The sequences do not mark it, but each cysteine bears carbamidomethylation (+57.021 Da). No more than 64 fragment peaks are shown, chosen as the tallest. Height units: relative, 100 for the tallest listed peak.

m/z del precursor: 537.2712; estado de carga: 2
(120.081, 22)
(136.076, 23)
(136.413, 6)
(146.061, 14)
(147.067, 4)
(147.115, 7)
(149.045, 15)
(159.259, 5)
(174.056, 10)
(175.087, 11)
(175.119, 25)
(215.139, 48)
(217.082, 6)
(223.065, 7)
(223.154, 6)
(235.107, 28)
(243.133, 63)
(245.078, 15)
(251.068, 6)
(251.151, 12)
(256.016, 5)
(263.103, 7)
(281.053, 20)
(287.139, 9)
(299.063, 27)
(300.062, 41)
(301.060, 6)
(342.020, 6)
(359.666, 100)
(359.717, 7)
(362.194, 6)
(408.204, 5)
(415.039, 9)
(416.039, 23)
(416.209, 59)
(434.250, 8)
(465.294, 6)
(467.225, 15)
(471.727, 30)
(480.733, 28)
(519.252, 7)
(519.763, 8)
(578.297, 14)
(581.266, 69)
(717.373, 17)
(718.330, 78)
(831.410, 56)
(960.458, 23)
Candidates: {"LELHNYER": "confident, 99%"}
PTMs: none; Chemical formula: C47H72N14O15; Precursor error: -2.2 ppm; Cleavages seen: 6 of 7; Protein match: DNA, SC012 (AO090012000046, Q2UDS8); Protein positions: 306-313; Taxon: Aspergillus oryzae; Cleavage: one end was not made by the enzyme; Residues whose order the peaks leave open: Y6-E7
Labelled peaks: imm(Y) = 136.08, y1+ = 175.12, a2+ = 215.14, internal LH-CO = 223.15, b2+ = 243.13, internal LH = 251.15, y2-NH3+ = 287.14, y5++ = 359.67, y6++ = 416.21, y3+ = 467.23, y7-H2O++ = 471.73, y7++ = 480.73, y4+ = 581.27, y5+ = 718.33, y6+ = 831.41, y7+ = 960.46

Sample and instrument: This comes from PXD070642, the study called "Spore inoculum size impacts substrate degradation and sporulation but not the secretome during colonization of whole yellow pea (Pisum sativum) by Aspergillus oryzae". The study's record names Lathyrus oleraceus and Aspergillus oryzae RIB40. Experimental condition: material: aqueous extract of colonized pea; time: 7 days; medium: whole yellow pea (solid-state fermentation). Digestion enzyme: trypsin. MS instrument: Orbitrap Exploris 480.